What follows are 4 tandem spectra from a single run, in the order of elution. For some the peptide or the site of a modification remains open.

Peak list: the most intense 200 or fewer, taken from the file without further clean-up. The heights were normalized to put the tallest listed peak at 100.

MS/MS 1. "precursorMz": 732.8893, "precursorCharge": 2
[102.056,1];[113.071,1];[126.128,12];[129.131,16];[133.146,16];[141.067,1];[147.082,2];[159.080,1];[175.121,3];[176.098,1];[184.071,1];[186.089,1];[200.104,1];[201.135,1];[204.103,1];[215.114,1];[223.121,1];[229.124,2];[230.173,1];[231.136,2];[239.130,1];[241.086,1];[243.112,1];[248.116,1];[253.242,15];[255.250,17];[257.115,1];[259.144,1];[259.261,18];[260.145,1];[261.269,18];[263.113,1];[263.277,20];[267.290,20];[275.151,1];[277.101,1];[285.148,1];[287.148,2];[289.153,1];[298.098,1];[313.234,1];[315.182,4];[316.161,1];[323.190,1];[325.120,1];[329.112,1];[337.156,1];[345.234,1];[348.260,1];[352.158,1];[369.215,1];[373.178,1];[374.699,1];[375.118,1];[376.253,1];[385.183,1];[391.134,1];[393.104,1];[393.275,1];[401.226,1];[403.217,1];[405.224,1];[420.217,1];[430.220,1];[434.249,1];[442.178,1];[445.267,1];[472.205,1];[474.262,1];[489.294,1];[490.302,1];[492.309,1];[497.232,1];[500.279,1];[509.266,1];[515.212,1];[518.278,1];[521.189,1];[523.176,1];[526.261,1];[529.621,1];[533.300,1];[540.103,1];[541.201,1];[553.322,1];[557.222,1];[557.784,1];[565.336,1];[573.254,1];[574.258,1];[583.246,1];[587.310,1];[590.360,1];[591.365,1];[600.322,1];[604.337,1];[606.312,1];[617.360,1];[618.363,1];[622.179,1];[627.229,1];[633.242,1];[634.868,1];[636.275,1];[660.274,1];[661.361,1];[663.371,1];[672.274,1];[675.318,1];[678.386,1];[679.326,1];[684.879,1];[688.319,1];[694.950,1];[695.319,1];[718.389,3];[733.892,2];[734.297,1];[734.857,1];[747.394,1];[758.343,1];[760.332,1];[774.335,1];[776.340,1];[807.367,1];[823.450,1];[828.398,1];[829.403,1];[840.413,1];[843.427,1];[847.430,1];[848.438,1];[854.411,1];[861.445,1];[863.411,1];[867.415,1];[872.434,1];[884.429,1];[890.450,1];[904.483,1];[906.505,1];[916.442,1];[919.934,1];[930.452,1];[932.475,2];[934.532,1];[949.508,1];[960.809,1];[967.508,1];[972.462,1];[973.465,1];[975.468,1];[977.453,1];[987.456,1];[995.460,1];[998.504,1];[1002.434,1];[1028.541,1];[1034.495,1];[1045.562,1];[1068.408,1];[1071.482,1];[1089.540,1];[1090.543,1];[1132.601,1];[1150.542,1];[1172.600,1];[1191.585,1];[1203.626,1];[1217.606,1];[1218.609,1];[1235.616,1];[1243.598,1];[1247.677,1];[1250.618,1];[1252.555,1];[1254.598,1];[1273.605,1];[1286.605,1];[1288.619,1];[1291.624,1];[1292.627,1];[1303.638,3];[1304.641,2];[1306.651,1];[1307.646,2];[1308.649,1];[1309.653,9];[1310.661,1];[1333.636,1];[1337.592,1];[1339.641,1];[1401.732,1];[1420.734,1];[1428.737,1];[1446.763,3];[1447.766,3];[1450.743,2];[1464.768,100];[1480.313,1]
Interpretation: [TMTpro]-ANQEGGAISGTR
Probability correct: 0.90
Lower-ranked matches: nothing close
Annotated peaks:
  175.121 y1 +R
  420.217 y4 +SGT
  533.300 y5 +I
  604.337 y6 +A
  661.361 y7 +G
  718.389 y8 +G
  847.430 y9 +E
  975.468 y10 +Q
  1089.540 y11 +N
  376.253 b1 +[TMTpro]-A
  490.302 b2 +N
  747.394 b4 +QE
  861.445 b6 +GG
  932.475 b7 +A
  1045.562 b8 +I
  1132.601 b9 +S
  259.144 y2-NH3
  315.182 y3-H2O
  316.161 y3-NH3
  587.310 y6-NH3
  829.403 y9-H2O
  843.427 b6-H2O
  1028.541 b8-NH3
  1172.600 b10-NH3
  348.260 a1
  590.360 a3
  904.483 a7
  1464.768 parent
  102.056 imm E
  126.128 reporter ion
  129.131 reporter ion
  133.146 reporter ion
  591.365 a3+i
  848.438 y9+i
  1090.543 y11+i

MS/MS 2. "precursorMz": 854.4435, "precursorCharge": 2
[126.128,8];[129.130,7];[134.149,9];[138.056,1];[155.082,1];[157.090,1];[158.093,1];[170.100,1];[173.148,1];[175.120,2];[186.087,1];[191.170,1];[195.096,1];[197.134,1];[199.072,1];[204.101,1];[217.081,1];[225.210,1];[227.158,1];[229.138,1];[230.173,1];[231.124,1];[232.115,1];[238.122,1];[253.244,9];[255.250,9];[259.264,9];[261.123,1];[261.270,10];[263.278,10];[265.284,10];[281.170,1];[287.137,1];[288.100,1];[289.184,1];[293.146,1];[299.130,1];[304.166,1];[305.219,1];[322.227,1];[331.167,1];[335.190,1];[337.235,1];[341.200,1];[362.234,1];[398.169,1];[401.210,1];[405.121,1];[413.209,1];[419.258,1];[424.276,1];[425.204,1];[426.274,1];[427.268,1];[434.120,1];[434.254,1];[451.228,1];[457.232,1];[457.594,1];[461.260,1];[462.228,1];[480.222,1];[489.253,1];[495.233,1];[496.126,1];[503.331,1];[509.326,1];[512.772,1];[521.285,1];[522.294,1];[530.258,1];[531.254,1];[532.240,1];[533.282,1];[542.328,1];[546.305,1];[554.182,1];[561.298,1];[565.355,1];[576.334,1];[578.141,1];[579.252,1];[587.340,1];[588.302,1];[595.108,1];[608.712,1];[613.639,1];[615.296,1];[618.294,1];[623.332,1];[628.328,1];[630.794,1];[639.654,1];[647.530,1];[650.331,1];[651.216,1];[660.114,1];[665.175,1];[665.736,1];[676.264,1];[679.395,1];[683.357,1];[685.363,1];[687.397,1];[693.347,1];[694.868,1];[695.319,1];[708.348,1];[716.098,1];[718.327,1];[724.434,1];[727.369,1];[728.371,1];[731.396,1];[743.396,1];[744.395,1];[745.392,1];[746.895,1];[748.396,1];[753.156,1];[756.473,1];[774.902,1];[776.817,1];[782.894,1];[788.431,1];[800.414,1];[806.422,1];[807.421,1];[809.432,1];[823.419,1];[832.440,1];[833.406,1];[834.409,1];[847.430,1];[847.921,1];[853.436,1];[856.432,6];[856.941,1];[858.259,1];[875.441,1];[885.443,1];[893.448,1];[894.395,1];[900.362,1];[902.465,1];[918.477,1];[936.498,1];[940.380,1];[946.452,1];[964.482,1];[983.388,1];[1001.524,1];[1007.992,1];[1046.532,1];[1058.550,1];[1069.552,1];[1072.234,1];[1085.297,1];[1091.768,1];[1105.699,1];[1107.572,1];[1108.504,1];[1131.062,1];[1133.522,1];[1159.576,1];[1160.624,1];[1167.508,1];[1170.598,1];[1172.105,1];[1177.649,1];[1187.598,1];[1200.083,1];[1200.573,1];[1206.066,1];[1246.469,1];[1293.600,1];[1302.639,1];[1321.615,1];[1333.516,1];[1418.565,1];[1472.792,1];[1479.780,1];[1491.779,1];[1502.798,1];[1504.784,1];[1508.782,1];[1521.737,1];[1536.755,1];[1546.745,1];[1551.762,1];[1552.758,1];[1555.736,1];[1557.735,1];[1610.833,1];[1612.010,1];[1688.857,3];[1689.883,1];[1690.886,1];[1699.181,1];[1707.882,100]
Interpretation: [TMTpro]-TDEGVSAPVSGGTAR
Probability correct: 0.60
Lower-ranked matches: nothing close
Annotated peaks:
  175.120 y1 +R
  744.395 y8
  902.465 y10 +SA
  1001.524 y11 +V
  1058.550 y12 +G
  1187.598 y13 +E
  1302.639 y14 +D
  521.285 b2 +[TMTpro]-TD
  650.331 b3 +E
  806.422 b5 +GV
  893.448 b6 +S
  964.482 b7 +A
  1160.624 b9 +PV
  158.093 y1-NH3
  530.258 y6-H2O
  531.254 y6-NH3
  727.369 y8-NH3
  885.443 y10-NH3
  1170.598 y13-NH3
  875.441 b6-H2O
  936.498 a7
  1707.882 parent
  126.128 reporter ion
  129.130 reporter ion
  134.149 reporter ion
  728.371 y8-NH3+i
  745.392 y8+i

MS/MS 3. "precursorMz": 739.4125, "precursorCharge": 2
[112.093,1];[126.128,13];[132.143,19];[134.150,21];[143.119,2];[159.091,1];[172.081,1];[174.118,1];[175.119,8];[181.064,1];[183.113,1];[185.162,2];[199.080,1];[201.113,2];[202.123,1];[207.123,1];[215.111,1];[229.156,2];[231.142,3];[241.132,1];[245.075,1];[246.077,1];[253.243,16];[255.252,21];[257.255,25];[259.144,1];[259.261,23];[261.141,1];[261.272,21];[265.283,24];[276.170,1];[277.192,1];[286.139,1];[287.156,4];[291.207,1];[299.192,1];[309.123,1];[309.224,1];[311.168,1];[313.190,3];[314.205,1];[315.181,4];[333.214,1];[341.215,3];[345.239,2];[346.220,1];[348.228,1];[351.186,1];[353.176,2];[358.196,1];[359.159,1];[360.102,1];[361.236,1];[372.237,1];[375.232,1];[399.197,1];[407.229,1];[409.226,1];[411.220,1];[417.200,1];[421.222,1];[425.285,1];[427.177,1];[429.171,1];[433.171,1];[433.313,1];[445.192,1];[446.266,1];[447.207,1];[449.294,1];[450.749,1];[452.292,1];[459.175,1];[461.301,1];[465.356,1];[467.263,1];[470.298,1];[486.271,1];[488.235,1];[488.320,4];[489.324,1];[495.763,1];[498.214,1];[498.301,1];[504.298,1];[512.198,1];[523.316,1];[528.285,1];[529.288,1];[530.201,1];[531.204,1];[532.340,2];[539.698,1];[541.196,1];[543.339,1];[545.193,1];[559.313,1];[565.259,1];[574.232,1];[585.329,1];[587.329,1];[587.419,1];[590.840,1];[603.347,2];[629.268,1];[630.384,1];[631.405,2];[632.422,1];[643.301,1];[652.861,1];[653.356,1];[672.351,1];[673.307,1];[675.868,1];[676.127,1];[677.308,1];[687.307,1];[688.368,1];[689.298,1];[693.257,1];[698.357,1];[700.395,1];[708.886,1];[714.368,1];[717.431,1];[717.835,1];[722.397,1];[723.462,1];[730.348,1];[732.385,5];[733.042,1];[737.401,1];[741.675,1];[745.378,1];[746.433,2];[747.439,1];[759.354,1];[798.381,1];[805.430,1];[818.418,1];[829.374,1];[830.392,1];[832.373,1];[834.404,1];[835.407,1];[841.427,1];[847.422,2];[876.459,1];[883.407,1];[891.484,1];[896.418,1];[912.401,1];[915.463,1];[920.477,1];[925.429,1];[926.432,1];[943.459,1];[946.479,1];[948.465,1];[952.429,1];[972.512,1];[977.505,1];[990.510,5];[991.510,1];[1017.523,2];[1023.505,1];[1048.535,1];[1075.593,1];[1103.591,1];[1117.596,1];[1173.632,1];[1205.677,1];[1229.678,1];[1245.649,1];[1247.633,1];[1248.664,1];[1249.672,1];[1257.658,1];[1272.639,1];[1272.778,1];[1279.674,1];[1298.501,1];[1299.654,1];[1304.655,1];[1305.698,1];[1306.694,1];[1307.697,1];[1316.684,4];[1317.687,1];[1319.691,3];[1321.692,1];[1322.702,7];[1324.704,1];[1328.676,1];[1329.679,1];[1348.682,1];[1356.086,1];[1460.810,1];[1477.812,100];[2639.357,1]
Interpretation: [TMTpro]-GVAVDEDIVTR
Probability correct: 0.90
Lower-ranked matches: nothing close
Annotated peaks:
  175.119 y1 +R
  276.170 y2 +T
  375.232 y3 +V
  488.320 y4 +I
  603.347 y5 +D
  732.385 y6 +E
  847.422 y7 +D
  946.479 y8 +V
  1017.523 y9 +A
  461.301 b2 +[TMTpro]-GV
  532.340 b3 +A
  631.405 b4 +V
  746.433 b5 +D
  990.510 b7 +ED
  1103.591 b8 +I
  259.144 y2-NH3
  585.329 y5-H2O
  714.368 y6-H2O
  830.392 y7-NH3
  972.512 b7-H2O
  433.313 a2
  1075.593 a8
  1477.812 parent
  126.128 reporter ion
  132.143 reporter ion
  134.150 reporter ion
  489.324 y4+i
  747.439 b5+i
  991.510 b7+i

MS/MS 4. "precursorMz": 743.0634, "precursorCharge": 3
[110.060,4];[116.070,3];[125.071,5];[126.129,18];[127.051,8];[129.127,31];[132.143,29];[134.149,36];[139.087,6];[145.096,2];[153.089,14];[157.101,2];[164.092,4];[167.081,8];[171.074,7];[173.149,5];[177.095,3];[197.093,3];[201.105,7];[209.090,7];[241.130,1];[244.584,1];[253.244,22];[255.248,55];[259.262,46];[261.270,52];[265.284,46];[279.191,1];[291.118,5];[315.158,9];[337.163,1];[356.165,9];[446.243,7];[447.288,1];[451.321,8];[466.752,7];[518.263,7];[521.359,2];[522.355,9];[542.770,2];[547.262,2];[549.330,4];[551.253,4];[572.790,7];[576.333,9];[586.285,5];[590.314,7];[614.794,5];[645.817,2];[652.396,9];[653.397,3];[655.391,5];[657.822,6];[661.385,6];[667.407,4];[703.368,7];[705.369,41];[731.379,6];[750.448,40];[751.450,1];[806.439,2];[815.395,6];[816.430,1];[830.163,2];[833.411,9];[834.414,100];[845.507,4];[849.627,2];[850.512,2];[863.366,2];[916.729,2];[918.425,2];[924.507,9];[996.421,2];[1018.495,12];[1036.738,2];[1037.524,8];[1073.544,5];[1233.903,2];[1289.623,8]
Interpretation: [TMTpro]-AAEEEPSTSTAVPMAK[TMTpro]
Probability correct: 0.90
Lower-ranked matches: nothing close
Annotated peaks:
  451.321 y1 +K[TMTpro]
  522.355 y2 +A
  750.448 y4 +PM
  447.288 b2 +[TMTpro]-AA
  576.333 b3 +E
  705.369 b4 +E
  834.414 b5 +E
  1018.495 b7 +PS
  1289.623 b10-H2O
  126.129 reporter ion
  129.127 reporter ion
  132.143 reporter ion
  134.149 reporter ion
  751.450 y4+i

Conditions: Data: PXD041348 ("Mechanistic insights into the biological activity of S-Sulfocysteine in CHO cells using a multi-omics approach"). This one is from Cricetulus griseus. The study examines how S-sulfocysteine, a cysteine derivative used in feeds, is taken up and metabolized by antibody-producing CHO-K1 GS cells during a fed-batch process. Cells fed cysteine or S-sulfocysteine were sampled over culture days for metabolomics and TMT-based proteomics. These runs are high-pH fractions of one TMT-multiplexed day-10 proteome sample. Conditions of this sample: run type: fraction series; strain: CHO-K1 GS; material: cells; extract: tryptic peptides, high pH reversed-phase fraction; fraction: fraction 1. The peptides result from digestion with trypsin. Acquired on timsTOF Pro.